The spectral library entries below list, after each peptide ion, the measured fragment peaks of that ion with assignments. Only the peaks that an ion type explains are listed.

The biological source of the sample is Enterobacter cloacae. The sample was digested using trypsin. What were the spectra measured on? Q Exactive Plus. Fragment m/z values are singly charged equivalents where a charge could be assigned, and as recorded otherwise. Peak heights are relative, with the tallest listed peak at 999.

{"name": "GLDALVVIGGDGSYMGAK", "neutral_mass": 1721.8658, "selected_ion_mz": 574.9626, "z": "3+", "mz_array": [129.1025,130.0860,136.0759,143.1182,145.0606,147.1131,157.1337,159.0763,171.1133,171.1495,173.0556,185.1291,185.1653,187.0716,199.1442,200.1395,213.1598,218.1503,228.1347,229.1187,230.0778,270.1819,275.1711,284.1978,286.1402,300.1559,312.2289,329.1830,343.1621,357.1773,383.2666,399.2244,406.2135,470.2623,551.3232,656.3090,668.3995,713.3300,828.3565,885.3780,924.3851,942.3997,1037.4797,1055.4834,1154.5544], "intensity_array": [60,37,94,488,20,62,24,24,169,50,25,62,158,56,35,22,83,21,30,20,40,27,180,81,131,250,22,22,41,164,36,190,185,145,35,66,92,350,115,249,47,999,25,266,88], "annotation": ["y1-H2O","y1-NH3","Imm-Y","a2","int. GS","y1","int. AL-CO","int. DA-CO","b2","int. VV-CO","int. GD","int. AL","int. LV-CO","int. DA","int. VV","y2-H2O","int. LV","y2","int. IGG","int. LD","int. GGD","int. VIG","y3","int. ALV","b3","int. LDA","int. LVV","a4","int. IGGD","b4","int. ALVV","int. DALV","y4","b5","b6-H2O","y6","b7","y7","y8","y9","y10-H2O","y10","y11-H2O","y11","y12"]}
Confidence: 99%